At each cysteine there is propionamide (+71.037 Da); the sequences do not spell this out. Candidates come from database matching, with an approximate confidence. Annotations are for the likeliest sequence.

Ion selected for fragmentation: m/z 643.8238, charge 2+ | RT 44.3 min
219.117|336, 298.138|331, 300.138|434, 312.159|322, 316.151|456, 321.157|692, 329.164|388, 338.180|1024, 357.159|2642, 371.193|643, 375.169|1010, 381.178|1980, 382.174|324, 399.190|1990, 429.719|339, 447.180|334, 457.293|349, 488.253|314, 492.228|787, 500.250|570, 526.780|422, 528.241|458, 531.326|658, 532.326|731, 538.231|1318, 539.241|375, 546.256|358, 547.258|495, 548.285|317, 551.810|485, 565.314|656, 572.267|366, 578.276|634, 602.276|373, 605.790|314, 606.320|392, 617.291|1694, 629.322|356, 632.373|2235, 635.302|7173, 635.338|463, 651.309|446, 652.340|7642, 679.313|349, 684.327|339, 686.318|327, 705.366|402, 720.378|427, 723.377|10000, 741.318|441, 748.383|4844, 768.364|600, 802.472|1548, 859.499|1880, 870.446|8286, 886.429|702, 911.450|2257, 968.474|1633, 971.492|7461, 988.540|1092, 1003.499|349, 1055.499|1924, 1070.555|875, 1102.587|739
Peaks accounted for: 338.18 = y2 +YR, 565.31 = y4 +QV, 652.34 = y5 +S, 723.38 = y6 +A, 870.45 = y7 +F, 971.49 = y8 +T, 1070.56 = y9 +V, 316.15 = b3 +ESV, 635.30 = b6 +TFA, 321.16 = y2-NH3, 548.29 = y4-NH3, 705.37 = y6-H2O, 526.78 = y9-H2O++, 298.14 = b3-H2O, 399.19 = b4-H2O, 546.26 = b5-H2O, 617.29 = b6-H2O
Hits:
* ESVTFASQVYR (confident)
Mods: none | Elemental formula: C57H87N15O19 | Calculated monoisotopic mass: 1285.6303 Da | Matched intensity: 55% | Bond coverage: 7 of 10 | Source protein: Ankyrin-2 (ANK2, Q01484) | Position in protein: 1309-1319 | Organism: Homo sapiens | Neutral mass: 1285.633 Da | Specificity: one end was not made by the enzyme

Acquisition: The origin of the sample is Homo sapiens. The sample: material: cerebral cortex; clinical group: Alzheimer disease; extract: sarkosyl-insoluble fraction. Proteins were cut into peptides with trypsin. The mass spectrometer was timsTOF Pro.